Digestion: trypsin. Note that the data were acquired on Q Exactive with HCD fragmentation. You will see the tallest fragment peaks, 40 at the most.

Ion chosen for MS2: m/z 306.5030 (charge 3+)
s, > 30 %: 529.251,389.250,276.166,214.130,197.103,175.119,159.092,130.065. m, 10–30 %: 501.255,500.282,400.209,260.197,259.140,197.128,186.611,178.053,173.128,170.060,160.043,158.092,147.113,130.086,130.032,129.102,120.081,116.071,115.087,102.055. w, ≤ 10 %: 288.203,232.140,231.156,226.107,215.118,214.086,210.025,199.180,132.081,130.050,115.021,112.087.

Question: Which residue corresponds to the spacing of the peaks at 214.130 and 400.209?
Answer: The residue mass of tryptophan (W) is 186.079, which matches the gap of 186.079.

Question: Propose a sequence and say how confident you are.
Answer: GRWEITR
Reliability: 98%
Competing matches: n/a

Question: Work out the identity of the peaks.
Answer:
276.17: y2
197.10: b2-NH3
175.12: y1
214.13: b2
389.25: y3
159.09: Imm-W
529.25: b4
501.26: a4
259.14: y2-NH3
500.28: y4-H2O
158.09: y1-NH3
102.06: Imm-E
400.21: b3
112.09: Imm-R-NH3